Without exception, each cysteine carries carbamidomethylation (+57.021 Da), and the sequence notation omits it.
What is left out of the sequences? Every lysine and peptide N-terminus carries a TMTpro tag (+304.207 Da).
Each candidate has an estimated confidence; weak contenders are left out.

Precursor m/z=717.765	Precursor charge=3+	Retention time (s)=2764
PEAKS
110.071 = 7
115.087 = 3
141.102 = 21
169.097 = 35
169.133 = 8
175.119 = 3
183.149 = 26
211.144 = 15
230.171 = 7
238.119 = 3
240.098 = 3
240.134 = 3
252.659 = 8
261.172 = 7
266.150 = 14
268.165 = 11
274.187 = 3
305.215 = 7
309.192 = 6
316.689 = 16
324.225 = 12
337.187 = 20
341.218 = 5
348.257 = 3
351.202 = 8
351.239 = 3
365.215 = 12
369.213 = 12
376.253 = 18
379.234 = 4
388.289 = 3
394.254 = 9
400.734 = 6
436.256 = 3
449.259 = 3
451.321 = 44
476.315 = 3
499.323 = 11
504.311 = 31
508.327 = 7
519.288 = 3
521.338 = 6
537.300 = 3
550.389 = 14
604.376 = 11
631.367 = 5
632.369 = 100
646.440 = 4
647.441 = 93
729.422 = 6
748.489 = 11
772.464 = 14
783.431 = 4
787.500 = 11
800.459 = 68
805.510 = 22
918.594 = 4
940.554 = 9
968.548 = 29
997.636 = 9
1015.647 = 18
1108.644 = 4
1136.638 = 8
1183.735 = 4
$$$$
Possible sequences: {"AQQPAPAPAPLGTPVK": 0.99}
Modifications: only the fixed ones
Calculated monoisotopic mass: 2150.2709 Da
Protein: Myocardin-related transcription factor A (MRTFA, Q969V6)
Taxon: Homo sapiens
Precursor neutral mass: 2150.273 Da
Identified fragments: b3 (632.369), y3 (647.441), b5 (800.459), y1 (451.321), int(PA) (169.097), b2 (504.311), b7 (968.548), int(PL-CO) (183.149), y5 (805.510), int(PA-CO) (141.102), int(PAPA) (337.187), b1 (376.253), y7 (1015.647), int(PL) (211.144), a5 (772.464), int(PAP) (266.150), y2 (550.389), int(PLGT) (369.213), y3^2+ (324.225), int(PLG) (268.165), y5-H2O (787.500), y4 (748.489), y7-H2O^2+ (499.323), a3 (604.376), y5-H2O^2+ (394.254), y7-H2O (997.636), a7 (940.554), b9 (1136.638), cleaved tag (305.215), y7^2+ (508.327), b4 (729.422), y6 (918.594), y9 (1183.735), int(PAPL) (379.234), a9 (1108.644), b5-NH3 (783.431), a1 (348.257), a2 (476.315), int(PAPLG) (436.256), int(PAPLGT) (537.300), int(APA) (240.134)

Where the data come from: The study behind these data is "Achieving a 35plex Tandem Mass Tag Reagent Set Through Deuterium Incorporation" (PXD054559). The sample derives from Homo sapiens. The proteins were cleaved with trypsin. The technique used to fragment the peptides was HCD.